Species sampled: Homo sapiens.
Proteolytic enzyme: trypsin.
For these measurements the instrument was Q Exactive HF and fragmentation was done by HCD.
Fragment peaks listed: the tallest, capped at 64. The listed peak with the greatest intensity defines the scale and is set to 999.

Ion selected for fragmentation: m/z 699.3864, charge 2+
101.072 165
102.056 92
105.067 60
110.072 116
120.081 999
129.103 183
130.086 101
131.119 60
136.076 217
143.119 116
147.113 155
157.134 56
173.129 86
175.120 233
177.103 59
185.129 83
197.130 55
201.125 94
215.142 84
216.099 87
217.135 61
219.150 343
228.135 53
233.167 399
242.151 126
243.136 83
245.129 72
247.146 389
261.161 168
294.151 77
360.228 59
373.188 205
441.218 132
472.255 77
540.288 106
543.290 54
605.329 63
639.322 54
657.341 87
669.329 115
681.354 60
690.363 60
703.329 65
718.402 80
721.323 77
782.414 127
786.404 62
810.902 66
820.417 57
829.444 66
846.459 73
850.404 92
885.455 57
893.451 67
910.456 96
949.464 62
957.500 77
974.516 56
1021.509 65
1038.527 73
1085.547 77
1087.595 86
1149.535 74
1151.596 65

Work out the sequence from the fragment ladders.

At charge 2+, a precursor m/z of 699.3864 gives a neutral mass of 1396.758 Da.

y ions, from the C-terminus, starting at water plus a proton (19.018):
y1 147.113: +128.095 = K
y2 294.151: +147.038 = M(+15.99)
y3 441.218: +147.067 = F
y4 540.288: +99.070 = V
y5 669.329: +129.041 = E
y6 782.414: +113.085 = L/I
y7 910.456: +128.042 = Q
y8 1038.527: +128.071 = Q
y9 1151.596: +113.069 = L/I
From the last y ion to the intact peptide (MH+): 246.17 = residues not identified by this step

b ions in order from the N-terminus, measured from a proton (1.007):
b2 247.146: +246.139 = possibly F + V (order not shown)
b3 360.228: +113.082 = L/I

From these steps alone: [246.139 Da]LQQLEVFM[+15.9949]K. Leu and Ile weigh the same, so both are written L.

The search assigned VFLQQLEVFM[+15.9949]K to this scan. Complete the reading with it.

VF weighs 246.137, for the gap of 246.139.
Its calculated mass is 1396.742 Da, and the precursor gives 1396.758.

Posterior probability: 0.99
Identified fragments: {"147.11": "y1+", "294.15": "y2+", "441.22": "y3+", "540.29": "y4+", "669.33": "y5+", "782.41": "y6+", "910.46": "y7+", "1038.53": "y8+", "1151.60": "y9+", "247.15": "b2+", "360.23": "b3+", "129.10": "y1-H2O+", "130.09": "y1-NH3+", "605.33": "y5-CH4SO+", "893.45": "y7-NH3+", "1021.51": "y8-NH3+", "1087.60": "b9-NH3+", "219.15": "a2+", "690.36": "parent-H2O++", "215.14": "internal LE-CO", "233.17": "internal FL-CO", "242.15": "internal LQ", "243.14": "internal LE", "261.16": "internal FL", "101.07": "Imm-Q", "102.06": "Imm-E", "120.08": "Imm-F"}